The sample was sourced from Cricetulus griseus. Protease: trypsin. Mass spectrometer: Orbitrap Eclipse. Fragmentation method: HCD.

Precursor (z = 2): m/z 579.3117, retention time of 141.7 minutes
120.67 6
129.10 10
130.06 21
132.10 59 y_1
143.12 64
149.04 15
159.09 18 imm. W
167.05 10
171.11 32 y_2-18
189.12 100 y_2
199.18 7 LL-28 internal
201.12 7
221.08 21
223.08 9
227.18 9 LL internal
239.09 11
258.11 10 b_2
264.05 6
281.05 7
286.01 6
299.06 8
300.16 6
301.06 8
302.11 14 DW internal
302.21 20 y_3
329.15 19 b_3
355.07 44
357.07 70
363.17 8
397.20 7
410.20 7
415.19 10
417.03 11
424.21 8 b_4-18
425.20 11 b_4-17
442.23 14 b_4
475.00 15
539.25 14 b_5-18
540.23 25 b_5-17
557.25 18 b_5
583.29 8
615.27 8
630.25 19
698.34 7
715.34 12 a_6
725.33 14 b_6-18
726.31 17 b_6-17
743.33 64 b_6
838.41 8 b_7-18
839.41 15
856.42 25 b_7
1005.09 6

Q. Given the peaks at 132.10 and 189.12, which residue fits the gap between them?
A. The gap amounts to 57.02; the matching residue is glycine (G) at residue mass 57.02.

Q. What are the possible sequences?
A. QEAIDWLLGL
Match probability: 99%

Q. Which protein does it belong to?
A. RNA transcription, translation and transport factor protein (Rtraf, A0A061IJD8), residues 77 to 86.

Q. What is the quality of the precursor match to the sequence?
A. Using the theoretical m/z of 579.3137, one obtains an error of -3.4 ppm.

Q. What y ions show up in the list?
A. y1, y2 and y3.

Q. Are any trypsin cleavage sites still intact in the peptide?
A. Missed cleavages: none.